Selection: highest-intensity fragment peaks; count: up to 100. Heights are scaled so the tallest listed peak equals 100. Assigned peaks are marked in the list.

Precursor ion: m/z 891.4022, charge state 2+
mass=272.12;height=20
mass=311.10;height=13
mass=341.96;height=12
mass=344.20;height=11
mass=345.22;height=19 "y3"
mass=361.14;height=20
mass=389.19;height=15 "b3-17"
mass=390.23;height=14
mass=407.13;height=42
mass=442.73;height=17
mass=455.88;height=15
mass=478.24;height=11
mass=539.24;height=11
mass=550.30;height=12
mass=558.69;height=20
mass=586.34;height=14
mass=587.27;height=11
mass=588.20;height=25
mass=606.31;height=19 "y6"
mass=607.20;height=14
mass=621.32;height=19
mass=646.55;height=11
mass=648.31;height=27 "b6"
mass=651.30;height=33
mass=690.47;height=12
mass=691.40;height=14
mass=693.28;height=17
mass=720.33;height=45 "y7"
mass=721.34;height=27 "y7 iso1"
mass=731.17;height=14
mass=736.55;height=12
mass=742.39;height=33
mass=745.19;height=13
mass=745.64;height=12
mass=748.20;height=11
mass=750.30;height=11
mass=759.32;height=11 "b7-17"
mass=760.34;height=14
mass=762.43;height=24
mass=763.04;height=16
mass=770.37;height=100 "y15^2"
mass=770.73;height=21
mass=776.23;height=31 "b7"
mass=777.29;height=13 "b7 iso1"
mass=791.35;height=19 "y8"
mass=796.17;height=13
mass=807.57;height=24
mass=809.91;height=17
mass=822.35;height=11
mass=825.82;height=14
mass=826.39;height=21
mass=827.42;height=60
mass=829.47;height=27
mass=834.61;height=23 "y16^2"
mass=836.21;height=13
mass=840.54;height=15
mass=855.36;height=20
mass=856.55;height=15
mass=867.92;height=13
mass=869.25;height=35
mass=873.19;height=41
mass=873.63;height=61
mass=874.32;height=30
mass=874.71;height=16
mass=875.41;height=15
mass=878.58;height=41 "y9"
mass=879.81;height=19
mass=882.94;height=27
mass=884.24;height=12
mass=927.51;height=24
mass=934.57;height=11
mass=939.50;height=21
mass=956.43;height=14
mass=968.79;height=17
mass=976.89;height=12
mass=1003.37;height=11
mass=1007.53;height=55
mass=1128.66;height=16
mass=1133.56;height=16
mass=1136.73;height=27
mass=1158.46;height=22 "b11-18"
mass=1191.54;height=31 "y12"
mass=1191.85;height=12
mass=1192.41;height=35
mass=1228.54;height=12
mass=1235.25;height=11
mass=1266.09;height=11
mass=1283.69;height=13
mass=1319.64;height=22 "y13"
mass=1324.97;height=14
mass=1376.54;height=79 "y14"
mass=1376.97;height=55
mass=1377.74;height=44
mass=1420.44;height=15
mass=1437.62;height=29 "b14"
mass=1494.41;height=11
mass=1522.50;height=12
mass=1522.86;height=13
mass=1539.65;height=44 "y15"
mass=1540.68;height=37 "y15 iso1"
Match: NQYGQGQQSANSSSTPK
Confidence: 99%
PTMs: none
Chemical formula: C71H112N24O30
Precursor error: -4.4 ppm
Matched intensity: 29%
Cleavages seen: 12 of 16
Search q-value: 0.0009
Organism: Prymnesium parvum
Neutral mass: 1780.790 Da
Order not fixed by the main ion series: T15-K17

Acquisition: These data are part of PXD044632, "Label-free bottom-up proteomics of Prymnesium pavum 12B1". The biological source of the sample is Prymnesium parvum. Sample conditions: strain: 12B1; material: lyophilized cell pellet; extract: tryptic peptides (urea/SDS lysate). The proteins had been digested by trypsin. The instrument was Orbitrap Fusion, and the fragmentation method was CID. Fragment masses are of low resolution, good to about 0.5 m/z.